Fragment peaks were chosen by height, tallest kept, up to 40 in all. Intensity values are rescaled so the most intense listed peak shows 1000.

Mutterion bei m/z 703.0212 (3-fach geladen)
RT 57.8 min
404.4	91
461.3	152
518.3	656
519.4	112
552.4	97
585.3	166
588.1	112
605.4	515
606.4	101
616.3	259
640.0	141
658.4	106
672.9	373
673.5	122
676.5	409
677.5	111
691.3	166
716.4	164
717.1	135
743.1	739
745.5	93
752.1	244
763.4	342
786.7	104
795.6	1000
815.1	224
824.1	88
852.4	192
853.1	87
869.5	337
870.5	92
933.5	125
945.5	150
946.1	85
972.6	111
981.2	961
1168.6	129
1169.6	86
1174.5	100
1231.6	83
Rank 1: TANQAVQGVYAAGLSASGGDAAK - 90%
Formula: C88H143N27O33 | Monoisotopic mass: 2106.0342 Da | Cleavages seen: 13 of 22 | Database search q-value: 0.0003 | Order not fixed by the main ion series: T1-V6, Q7-V9, Y10-A11, D20-A21
Annotation:
404.4  y(4)
461.3  y(5)
518.3  y(6)
519.4  y(6) iso1
552.4  b(11)++
585.3  b(6)
588.1  b(12)++
605.4  y(7)
606.4  y(7) iso1
616.3  b(13)++
658.4  y(8)-H2O
672.9  b(14)++
676.5  y(8)
677.5  y(8) iso1
716.4  b(15)++
743.1  b(16)-H2O++
745.5  y(9)-H2O
752.1  b(16)++
763.4  y(9)
786.7  b(17)-H2O++
795.6  b(17)++
815.1  b(18)-H2O++
824.1  b(18)++
852.4  b(19)++ or b(9)-NH3
869.5  b(9)
870.5  b(9) iso1
933.5  y(11)
945.5  b(21)++
981.2  b(22)++
1174.5  b(12)
1231.6  b(13)

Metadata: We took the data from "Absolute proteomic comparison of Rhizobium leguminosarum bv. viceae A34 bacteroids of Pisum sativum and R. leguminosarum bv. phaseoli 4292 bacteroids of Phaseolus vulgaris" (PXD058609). Bacteroid proteomes of near isogenic Rhizobium leguminosarum strains were compared between pea nodules (bv. viciae A34) and common bean nodules (bv. phaseoli 4292). Absolute protein abundance was measured with a Hi3 spike-in standard, using three biological replicates each run three times. Sample conditions: material: root nodule bacteroids. Proteins were digested with trypsin. Setup: LTQ Orbitrap, CID. MS2 resolution: low (0.5 m/z tolerance).